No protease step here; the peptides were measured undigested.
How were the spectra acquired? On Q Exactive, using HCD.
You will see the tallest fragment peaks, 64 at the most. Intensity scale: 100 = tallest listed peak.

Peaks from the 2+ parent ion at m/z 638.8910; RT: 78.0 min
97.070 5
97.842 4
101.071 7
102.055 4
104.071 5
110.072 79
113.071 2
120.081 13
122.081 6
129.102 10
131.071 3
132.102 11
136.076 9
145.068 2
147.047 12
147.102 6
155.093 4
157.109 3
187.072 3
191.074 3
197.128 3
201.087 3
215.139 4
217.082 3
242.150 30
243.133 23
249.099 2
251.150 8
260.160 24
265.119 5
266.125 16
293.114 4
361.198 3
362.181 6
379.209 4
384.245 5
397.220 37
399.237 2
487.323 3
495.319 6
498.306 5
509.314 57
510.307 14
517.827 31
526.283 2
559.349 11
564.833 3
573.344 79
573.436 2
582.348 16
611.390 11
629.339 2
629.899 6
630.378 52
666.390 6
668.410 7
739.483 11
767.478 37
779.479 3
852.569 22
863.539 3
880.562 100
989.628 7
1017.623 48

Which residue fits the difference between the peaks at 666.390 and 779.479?
The gap is 113.089, which matches leucine or isoleucine (L/I), residue mass 113.084.

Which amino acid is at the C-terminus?
L/I (leucine or isoleucine).

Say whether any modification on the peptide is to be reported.
The answer is no.

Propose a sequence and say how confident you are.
{"REIVIGVLHQL": 0.99}

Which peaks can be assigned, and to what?
imm Q = 101.071; imm E = 102.055; imm H = 110.072; y1 = 132.102; y2-H2O = 242.150; y2-NH3 = 243.133; internal LH = 251.150; y2 = 260.160; internal HQ = 266.125; y3-H2O = 379.209; b7^2 = 384.245; y3 = 397.220; b3 = 399.237; b4 = 498.306; b9^2 = 509.314; y4 = 510.307; b10-NH3^2 = 564.833; b10^2 = 573.344; b5 = 611.390; p-NH3^2 = 630.378; y6 = 666.390; b6 = 668.410; a7 = 739.483; b7 = 767.478; y7 = 779.479; a8 = 852.569; b8-NH3 = 863.539; b8 = 880.562; a9 = 989.628; b9 = 1017.623

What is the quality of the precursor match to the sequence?
Calculated m/z: 638.8904; error: +0.9 ppm.

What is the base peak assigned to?
m/z 880.562 represents b8, namely the first 8 residues (REIVIGVL), charge 1+.